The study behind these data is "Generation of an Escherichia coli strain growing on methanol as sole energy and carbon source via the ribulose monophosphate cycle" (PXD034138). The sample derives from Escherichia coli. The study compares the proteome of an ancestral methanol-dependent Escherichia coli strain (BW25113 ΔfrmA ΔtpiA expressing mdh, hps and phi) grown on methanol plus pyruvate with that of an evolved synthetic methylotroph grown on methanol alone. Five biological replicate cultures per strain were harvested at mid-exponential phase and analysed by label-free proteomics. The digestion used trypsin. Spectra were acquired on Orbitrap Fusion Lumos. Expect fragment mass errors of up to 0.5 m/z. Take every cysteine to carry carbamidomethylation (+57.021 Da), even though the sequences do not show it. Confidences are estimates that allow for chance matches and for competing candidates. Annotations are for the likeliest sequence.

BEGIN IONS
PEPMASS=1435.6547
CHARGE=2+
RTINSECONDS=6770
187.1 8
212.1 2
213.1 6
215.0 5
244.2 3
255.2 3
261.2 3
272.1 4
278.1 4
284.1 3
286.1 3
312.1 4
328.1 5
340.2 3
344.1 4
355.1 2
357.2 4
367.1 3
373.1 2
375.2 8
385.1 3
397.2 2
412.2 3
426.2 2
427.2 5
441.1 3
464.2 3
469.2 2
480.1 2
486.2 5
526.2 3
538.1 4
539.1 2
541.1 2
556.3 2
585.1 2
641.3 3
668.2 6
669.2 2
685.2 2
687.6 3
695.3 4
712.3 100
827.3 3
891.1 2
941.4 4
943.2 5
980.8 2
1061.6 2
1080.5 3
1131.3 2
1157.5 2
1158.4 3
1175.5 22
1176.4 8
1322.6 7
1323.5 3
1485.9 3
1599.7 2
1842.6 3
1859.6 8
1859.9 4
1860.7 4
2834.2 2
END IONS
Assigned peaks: a(2) at 187.1, b(2) at 215.0, y(2)-NH3 at 255.2, y(2) at 272.1, b(3) at 344.1, y(3)-H2O at 355.1, y(3) at 373.1, b(4)-H2O at 397.2, y(4)-H2O at 469.2, y(6)-NH3 at 695.3, y(6) at 712.3, y(7) at 827.3, y(8) at 941.4, a(11) at 1080.5, y(10)-H2O at 1157.5, y(10)-NH3 at 1158.4, y(10) at 1175.5, y(10) iso1 at 1176.4, y(11) at 1322.6, y(11) iso1 at 1323.5, y(13) at 1599.7, y(15) at 1859.9
Matches:
1) DVEAGLDPDVPYNYFPHNDPQNTPR - 0.99
Chemical formula: C127H180N34O43; Calculated mass: 2869.2944 Da; Precursor mass error: +0.2 ppm; Matched intensity: 58%; Backbone bonds with an ion: 11 of 24; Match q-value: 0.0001; Species: Escherichia coli; Neutral mass: 2869.295 Da; Residues the ladder does not order: D1-V2, A4-V10, P11-Y12, N13-Y14, P16-H17, P20-N22, P24-R25